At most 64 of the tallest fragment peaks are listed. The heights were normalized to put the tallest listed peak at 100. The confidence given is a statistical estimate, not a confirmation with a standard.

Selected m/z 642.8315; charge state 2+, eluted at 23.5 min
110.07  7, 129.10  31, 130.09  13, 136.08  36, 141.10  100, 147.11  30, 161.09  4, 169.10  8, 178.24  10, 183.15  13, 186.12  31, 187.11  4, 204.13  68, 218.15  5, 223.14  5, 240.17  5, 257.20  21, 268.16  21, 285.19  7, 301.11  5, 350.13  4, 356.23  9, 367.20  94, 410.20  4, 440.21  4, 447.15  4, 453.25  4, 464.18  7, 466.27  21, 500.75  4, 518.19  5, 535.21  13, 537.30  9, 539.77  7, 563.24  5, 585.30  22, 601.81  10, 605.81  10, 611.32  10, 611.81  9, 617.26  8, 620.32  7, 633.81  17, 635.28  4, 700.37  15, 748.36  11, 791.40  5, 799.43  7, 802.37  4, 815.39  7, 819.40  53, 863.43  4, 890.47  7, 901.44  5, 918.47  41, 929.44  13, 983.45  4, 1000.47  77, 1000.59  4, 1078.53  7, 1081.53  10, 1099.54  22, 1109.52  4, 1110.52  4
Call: K(cam)VANDYAVYGK (favoured); or (cam)-KVANDYAVYGK (outside chance)
Marked peaks, assuming the first:
mz,ion
129.10,y1-H2O
130.09,y1-NH3
136.08,immonium Y
147.11,y1
186.12,y2-H2O
187.11,y2-NH3
204.13,y2
257.20,a2
268.16,b2-NH3
285.19,b2
301.11,int AND
350.13,int DYA
356.23,b3
367.20,y3
410.20,b7++
453.25,b4-NH3
464.18,int ANDY
466.27,y4
537.30,y5
585.30,b5
700.37,y6
748.36,b6
791.40,a7
802.37,b7-NH3
815.39,y7
819.40,b7
890.47,a8
901.44,b8-NH3
918.47,b8
929.44,y8
983.45,y9-NH3
1000.47,y9
1081.53,b9
1099.54,y10

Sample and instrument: The analysed material came from Prevotella intermedia ATCC 25611 = DSM 20706. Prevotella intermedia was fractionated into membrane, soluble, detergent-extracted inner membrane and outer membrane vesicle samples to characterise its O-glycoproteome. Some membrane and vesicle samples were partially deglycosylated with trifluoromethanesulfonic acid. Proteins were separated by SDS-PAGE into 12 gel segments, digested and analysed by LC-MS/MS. The sample: strain: ATCC 25611. Proteins were proteolysed with trypsin. MS instrument: Orbitrap Fusion Lumos.